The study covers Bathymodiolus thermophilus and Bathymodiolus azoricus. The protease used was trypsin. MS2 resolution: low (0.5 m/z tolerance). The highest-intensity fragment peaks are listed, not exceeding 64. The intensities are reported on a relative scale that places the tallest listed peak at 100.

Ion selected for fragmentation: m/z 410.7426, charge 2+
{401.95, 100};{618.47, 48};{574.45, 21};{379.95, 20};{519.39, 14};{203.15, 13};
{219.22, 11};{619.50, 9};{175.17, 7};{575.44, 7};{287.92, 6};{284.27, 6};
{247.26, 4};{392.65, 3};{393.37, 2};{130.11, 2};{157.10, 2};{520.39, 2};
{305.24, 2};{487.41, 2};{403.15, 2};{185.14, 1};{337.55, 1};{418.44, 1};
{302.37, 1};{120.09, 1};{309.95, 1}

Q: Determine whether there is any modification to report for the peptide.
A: Negative.

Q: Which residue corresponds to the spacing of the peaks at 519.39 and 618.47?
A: A difference of 99.08 is observed; it matches valine (V), residue mass 99.07.

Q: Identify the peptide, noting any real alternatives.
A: TTVTITGK (99%)

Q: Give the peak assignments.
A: 175.17 is a2, 203.15 is b2, 284.27 is b3-H2O, 305.24 is y3, 401.95 is parent-H2O++, 519.39 is y5, 520.39 is y5 isotope, 618.47 is y6, 619.50 is y6 isotope